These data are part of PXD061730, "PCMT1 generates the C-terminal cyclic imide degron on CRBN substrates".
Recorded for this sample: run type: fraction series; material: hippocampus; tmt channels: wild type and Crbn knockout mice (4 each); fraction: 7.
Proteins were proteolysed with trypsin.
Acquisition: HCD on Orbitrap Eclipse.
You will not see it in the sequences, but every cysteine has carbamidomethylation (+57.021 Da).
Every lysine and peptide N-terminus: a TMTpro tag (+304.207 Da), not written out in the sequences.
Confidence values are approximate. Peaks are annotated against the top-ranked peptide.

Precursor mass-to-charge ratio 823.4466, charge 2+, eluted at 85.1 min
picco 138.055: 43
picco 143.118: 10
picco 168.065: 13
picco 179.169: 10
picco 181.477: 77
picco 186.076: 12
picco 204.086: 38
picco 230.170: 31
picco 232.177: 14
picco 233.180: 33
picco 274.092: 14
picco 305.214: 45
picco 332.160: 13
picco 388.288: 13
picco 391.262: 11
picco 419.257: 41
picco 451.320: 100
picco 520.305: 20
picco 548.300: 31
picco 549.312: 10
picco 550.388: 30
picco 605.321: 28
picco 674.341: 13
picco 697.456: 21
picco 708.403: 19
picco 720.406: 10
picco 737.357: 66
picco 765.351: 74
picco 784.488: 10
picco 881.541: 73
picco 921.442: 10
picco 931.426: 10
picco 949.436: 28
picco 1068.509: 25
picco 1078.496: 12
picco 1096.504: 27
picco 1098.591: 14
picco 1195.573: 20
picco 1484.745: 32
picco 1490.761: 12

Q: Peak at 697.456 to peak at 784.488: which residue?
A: The spacing of 87.032 matches serine (S), whose residue mass is 87.032.

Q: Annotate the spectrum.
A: 451.32 = y1 +K, 550.39 = y2 +V, 697.46 = y3 +F, 784.49 = y4 +S, 881.54 = y5 +P, 1098.59 = y7 +GC, 419.26 = b1 +N, 548.30 = b2 +E, 605.32 = b3 +G, 765.35 = b4 +C, 949.44 = b6 +PS, 1096.50 = b7 +F, 1195.57 = b8 +V, 931.43 = b6-H2O, 1078.50 = b7-H2O, 391.26 = a1, 520.31 = a2, 737.36 = a4, 921.44 = a6, 1068.51 = a7, 332.16 = internal PSF, 305.21 = whole tag

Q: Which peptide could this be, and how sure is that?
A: NEGCPSFVK (99%)

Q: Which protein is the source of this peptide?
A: THO complex subunit 1 (THOC1, Q96FV9, Homo sapiens), residues 393 to 401; number of other genes with the same peptide: 1.

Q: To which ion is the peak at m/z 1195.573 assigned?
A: m/z 1195.573, ion b8, the first 8 residues (NEGCPSFV), charge 1+.

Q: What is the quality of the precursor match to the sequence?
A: The deviation from the calculated m/z of 823.4468 is -0.3 ppm.

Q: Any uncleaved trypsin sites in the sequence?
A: None present.